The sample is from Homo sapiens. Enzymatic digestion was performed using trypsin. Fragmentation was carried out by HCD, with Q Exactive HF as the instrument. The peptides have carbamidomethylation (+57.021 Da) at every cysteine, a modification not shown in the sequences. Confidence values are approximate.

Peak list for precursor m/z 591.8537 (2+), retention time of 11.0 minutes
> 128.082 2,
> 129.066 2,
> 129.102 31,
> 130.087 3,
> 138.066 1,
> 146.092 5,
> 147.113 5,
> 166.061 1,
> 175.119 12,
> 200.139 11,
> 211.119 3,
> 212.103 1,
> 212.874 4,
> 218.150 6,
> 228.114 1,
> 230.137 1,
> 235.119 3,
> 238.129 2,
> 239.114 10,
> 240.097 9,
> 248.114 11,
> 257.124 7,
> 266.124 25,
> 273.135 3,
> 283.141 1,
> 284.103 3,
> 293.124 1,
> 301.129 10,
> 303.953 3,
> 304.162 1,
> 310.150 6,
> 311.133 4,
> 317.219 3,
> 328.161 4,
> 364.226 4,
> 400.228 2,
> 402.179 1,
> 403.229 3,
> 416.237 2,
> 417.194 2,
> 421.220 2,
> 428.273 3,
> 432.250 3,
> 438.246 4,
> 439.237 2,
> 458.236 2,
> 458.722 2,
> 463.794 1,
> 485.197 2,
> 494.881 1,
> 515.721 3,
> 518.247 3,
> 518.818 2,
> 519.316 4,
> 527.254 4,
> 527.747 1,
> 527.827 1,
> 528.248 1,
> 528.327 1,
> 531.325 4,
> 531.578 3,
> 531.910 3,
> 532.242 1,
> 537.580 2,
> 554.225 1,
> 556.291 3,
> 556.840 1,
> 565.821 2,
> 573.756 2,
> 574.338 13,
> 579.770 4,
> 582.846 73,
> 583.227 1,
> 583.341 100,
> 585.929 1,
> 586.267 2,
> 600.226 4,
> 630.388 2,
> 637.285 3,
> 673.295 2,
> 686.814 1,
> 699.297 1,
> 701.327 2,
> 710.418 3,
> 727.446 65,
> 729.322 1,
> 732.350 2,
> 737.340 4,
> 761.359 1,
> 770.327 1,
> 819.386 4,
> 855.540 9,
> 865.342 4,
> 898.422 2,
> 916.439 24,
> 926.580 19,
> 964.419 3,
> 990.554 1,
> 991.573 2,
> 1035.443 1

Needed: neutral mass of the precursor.
First m/z − 1.00728, then × 2: 1181.693 Da.

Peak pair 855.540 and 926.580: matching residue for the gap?
A gap of 71.040 fits alanine (A), residue mass 71.037.

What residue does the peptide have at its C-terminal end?
Arginine [R].

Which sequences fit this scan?
QQAKPVKVER
Assignment confidence: very strong

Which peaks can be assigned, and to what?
{"y1+": 175.119, "y2+": 304.162, "y3+": 403.229, "y4+": 531.325, "y5+": 630.388, "y6+": 727.446, "y6++": 364.226, "y7+": 855.540, "y7++": 428.273, "y8+": 926.580, "y8++": 463.794, "y9++": 527.827, "b2+": 257.124, "b3+": 328.161, "y6-NH3+": 710.418, "y9-H2O++": 518.818, "b2-H2O+": 239.114, "b2-NH3+": 240.097, "b3-H2O+": 310.150, "b3-NH3+": 311.133, "b4-H2O+": 438.246, "precursor-H2O++": 582.846, "precursor-NH3++": 583.341, "int(AK)": 200.139, "y9++ 13C": 528.327}
Likely also present: GAHPSGGADDVAK, charge 2, m/z 591.28; its peaks: b2+ 129.066, y1+ 147.113, y2+ 218.150, b3+ 266.124, y3+ 317.219, y8+ 732.350, y9+ 819.386, b10+ 865.342, y10+ 916.439, b12+ 1035.443